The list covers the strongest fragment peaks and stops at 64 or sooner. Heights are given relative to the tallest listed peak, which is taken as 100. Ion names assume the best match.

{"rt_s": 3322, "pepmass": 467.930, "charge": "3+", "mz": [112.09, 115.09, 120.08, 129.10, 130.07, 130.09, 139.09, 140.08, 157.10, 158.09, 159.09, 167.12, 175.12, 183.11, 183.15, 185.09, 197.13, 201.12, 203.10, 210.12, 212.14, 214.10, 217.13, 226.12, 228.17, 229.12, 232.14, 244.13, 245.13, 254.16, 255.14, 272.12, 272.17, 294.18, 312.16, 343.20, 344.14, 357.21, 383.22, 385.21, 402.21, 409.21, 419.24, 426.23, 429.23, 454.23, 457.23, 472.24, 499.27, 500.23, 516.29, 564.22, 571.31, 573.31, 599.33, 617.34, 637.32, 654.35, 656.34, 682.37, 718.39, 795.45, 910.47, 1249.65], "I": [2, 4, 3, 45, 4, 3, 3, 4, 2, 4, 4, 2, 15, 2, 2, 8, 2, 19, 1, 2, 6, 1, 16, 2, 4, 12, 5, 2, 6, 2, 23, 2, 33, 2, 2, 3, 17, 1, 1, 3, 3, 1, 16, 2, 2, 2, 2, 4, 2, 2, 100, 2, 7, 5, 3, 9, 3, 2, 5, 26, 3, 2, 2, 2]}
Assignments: 175.12: y1 +R, 272.17: y2 +P, 419.24: y3 +F, 210.12: y3++, 516.29: y4 +P, 617.34: y5 +T, 718.39: y6 +T, 228.17: b2 +VK, 343.20: b3 +D, 571.31: b5 +LD, 158.09: y1-NH3, 254.16: y2-H2O, 255.14: y2-NH3, 402.21: y3-NH3, 499.27: y4-NH3, 599.33: y5-H2O, 185.09: internal-TT-H2O, 201.12: internal-DL-CO, 203.10: internal-TT, 217.13: internal-PF-CO, 229.12: internal-DL, 244.13: internal-KD, 245.13: internal-PF, 344.14: internal-DLD, 357.21: internal-KDL, 457.23: internal-DLDI, 472.24: internal-KDLD, 112.09: imm. R-NH3, 120.08: imm. F
Possible peptides:
1) VKDLDITTPFPR, probability 98%
Modifications: none
Formula: C64H104N16O19
Theoretical neutral mass: 1400.7664 Da
Explained intensity: 67%
Cleavages seen: 9 of 11
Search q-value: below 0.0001
From protein: Aspartate--tRNA(Asp/Asn) ligase (aspS, A0A0B6A969)
Species: Priestia megaterium
Observed mass: 1400.768 Da

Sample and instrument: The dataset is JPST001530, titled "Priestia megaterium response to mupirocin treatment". Sample species: Priestia megaterium NBRC 15308 = ATCC 14581. Sample conditions: strain: NBRC 15308 (ATCC 14581). Proteins were proteolysed with trypsin. Tandem mass spectra were obtained on Q Exactive.